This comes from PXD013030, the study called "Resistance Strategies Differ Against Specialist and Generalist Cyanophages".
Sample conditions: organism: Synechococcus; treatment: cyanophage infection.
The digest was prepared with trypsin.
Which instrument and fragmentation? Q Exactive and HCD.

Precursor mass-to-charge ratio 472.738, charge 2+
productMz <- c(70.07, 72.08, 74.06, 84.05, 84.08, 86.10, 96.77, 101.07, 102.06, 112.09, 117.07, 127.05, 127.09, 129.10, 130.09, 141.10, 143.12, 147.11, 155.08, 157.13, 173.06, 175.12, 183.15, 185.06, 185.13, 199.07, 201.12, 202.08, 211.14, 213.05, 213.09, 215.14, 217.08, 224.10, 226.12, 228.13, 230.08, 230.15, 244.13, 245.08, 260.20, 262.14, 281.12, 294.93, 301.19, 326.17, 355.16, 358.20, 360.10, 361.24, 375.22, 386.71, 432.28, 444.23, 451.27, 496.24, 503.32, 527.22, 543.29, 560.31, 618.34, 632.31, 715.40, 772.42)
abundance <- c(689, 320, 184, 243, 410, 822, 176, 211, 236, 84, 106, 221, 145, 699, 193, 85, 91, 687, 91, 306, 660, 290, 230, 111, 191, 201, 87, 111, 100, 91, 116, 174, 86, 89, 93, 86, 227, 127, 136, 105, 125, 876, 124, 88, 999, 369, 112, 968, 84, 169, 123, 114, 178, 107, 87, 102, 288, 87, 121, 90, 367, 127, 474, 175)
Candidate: GN[+0.9840]GPDAATIK
Estimated probability: 98%
PTMs: deamidation on N2; Chemical formula: C39H65N11O16; Matched intensity: 55%; Backbone bonds with an ion: 9 of 9; Order not shown by the fragments: none
Fragment matches:
ion	m/z
immonium P	70.07
immonium T	74.06
immonium K-17	84.08
immonium L/I	86.10
int GP-28	127.09
y1-18	129.10
y1-17	130.09
y1	147.11
int GP	155.08
b2	173.06
a3	202.08
b3-17	213.05
int PD	213.09
int TI	215.14
int AAT-18	226.12
b3	230.08
int AAT	244.13
y2	260.20
int PDAA	355.16
y7(2+)	358.20
y3	361.24
y8(2+)	386.71
y4	432.28
y9(2+)	444.23
y5	503.32
y6	618.34
y7	715.40
y8	772.42